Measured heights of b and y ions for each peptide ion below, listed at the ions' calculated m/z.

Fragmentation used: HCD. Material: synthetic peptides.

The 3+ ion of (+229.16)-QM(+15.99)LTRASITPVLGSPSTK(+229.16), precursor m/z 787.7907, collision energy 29
331.208 30 y4++
358.229 10 b1
376.276 50 y1
477.323 10 y2
557.837 20 y9++
564.355 20 y3
624.353 20 b9++
661.408 100 y4
722.413 40 b11++
748.440 30 y5
778.955 80 b12++
805.462 80 y6
807.466 20 b13++
821.988 10 y14++
850.982 30 b14++
918.546 40 y7
1114.667 30 y9
1247.698 10 b9

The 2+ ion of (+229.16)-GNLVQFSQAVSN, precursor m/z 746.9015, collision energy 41
133.061 11 y1
220.093 15 y2
287.192 2 b1
401.235 17 b2
514.319 80 b3
613.387 91 b4
741.446 100 b5
888.514 20 b6
975.546 16 b7
1103.605 10 b8
1174.642 3 b9

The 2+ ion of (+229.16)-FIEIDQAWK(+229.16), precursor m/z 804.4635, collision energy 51
376.276 21 y1
377.239 100 b1
490.323 31 b2
562.355 9 y2
619.365 38 b3
633.392 3 y3
732.449 4 b4
761.451 1 y4
847.476 15 b5
975.535 1 b6

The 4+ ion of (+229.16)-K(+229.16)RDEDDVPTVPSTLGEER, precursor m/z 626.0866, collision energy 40
175.119 12 y1
304.162 11 y2
368.213 3 b5+++
372.268 1 b2++
406.556 25 b6+++
429.782 7 b3++
433.204 1 y3
439.579 3 b7+++
444.725 5 y8++
471.929 2 b8+++
490.226 17 y4
494.303 3 b4++
551.816 18 b5++
603.310 10 y5
609.330 100 b6++
658.864 22 b7++
704.357 13 y6
707.391 9 b8++
757.914 14 b9++
791.389 22 y7
807.449 2 b10++
888.442 35 y8
1217.653 4 b6
1316.721 2 b7

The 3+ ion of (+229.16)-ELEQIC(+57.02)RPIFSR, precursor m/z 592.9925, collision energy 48
175.119 78 y1
262.151 15 y2
310.182 3 y5++
359.213 91 b1
409.219 24 y3
472.297 67 b2
522.303 11 y4
579.811 9 b7++
588.819 4 y9++
601.339 100 b3
619.356 70 y5
628.337 4 b8++
684.879 4 b9++
709.882 4 y11++
729.398 51 b4
758.413 10 b10++
801.929 3 b11++
842.482 8 b5
1002.513 5 b6

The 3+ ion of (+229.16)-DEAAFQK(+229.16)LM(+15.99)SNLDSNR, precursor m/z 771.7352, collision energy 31
175.119 22 y1
345.197 11 b1
376.194 100 y3
474.240 11 b2
616.314 11 b4
624.853 33 b7++
681.395 33 b8++
754.913 11 b9++
969.506 22 b13++

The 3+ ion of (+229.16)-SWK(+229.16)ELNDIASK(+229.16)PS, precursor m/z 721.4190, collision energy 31
203.103 13 y2
317.202 4 b1
430.773 3 b3++
495.295 15 b4++
551.837 15 b5++
560.361 6 y3
608.858 11 b6++
647.393 17 y4
666.372 100 b7++
718.430 23 y5
722.914 31 b8++
758.432 18 b9++
801.948 6 b10++
830.488 4 y11++
831.514 24 y6
923.527 3 y12++
946.541 4 y7
980.577 3 b11++
1060.584 6 y8
1173.668 3 y9

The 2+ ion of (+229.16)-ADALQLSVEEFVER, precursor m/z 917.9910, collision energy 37
175.119 57 y1
301.207 22 b1
304.162 7 y2
403.230 7 y3
416.234 100 b2
487.271 51 b3
550.298 33 y4
600.355 48 b4
679.341 26 y5
728.414 64 b5
808.384 9 y6
841.498 32 b6
907.452 9 y7
928.530 24 b7
994.484 29 y8
1027.599 8 b8
1107.568 25 y9
1156.641 15 b9
1235.627 23 y10
1285.684 16 b10
1348.711 17 y11
1419.748 42 y12
1432.752 5 b11
1531.821 3 b12
1534.775 18 y13
1660.863 8 b13

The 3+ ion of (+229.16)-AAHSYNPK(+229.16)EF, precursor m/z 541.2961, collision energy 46
166.086 4 y1
255.155 59 b3++
298.671 27 b4++
301.207 30 b1
372.244 100 b2
380.203 2 b5++
437.224 2 b6++
509.303 21 b3
596.335 9 b4
652.387 8 y3
749.440 16 y4
863.482 2 y5
873.442 1 b6

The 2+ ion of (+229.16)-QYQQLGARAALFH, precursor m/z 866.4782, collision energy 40
156.077 100 y1
303.145 26 y2
358.229 63 b1
416.229 5 y3
487.266 3 y4
521.292 23 b2
558.303 3 y5
587.830 12 b8++
623.349 3 b9++
649.351 30 b3
658.867 9 b10++
715.409 5 b11++
777.409 36 b4
842.463 8 y8
890.493 21 b5
947.515 12 b6
955.547 4 y9
1018.552 9 b7
1083.606 3 y10
1211.664 5 y11
1374.728 8 y12

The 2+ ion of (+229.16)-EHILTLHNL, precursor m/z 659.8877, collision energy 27
246.145 9 y2
359.213 6 b1
383.204 44 y3
412.247 11 b5++
468.789 4 b6++
496.288 9 y4
537.319 75 b7++
594.340 100 b8++
597.336 7 y5
609.356 13 b3
710.420 4 y6
722.440 19 b4
823.488 18 b5
936.572 41 b6
1073.630 5 b7

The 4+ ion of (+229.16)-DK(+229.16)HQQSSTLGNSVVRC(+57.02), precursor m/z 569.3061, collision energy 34
179.048 100 y1
323.196 18 b4+++
345.197 52 b1
365.882 30 b5+++
394.893 22 b6+++
420.261 35 b3++
423.903 11 b7+++
434.218 53 y3
457.586 7 b8+++
484.290 39 b4++
533.286 35 y4
548.319 32 b5++
591.835 29 b6++
620.318 42 y5
635.351 35 b7++
685.875 26 b8++
734.361 27 y6
742.417 11 b9++
770.928 14 b10++
791.383 58 y7

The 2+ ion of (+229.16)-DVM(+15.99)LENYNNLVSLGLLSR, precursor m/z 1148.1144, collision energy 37
175.119 23 y1
262.151 10 y2
345.197 100 b1
375.235 9 y3
444.266 52 b2
488.319 4 y4
545.341 19 y5
591.301 15 b3
658.425 10 y6
704.385 7 b4
745.457 29 y7
833.428 8 b5
844.525 12 y8
947.471 4 b6
957.609 7 y9
1071.652 6 y10
1110.534 2 b7
1185.695 11 y11
1348.758 6 y12
1462.801 9 y13
1550.772 2 b11
1591.844 6 y14
1704.928 3 y15

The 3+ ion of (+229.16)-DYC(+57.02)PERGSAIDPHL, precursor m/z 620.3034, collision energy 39
132.102 2 y1
269.161 65 y2
345.197 27 b1
366.214 41 y3
508.260 11 b2
525.747 5 b6++
554.258 3 b7++
597.774 8 b8++
633.293 30 b9++
668.291 21 b3
676.325 10 y12++
689.835 14 b10++
747.348 100 b11++
795.875 5 b12++
894.386 6 b5
1265.578 6 b9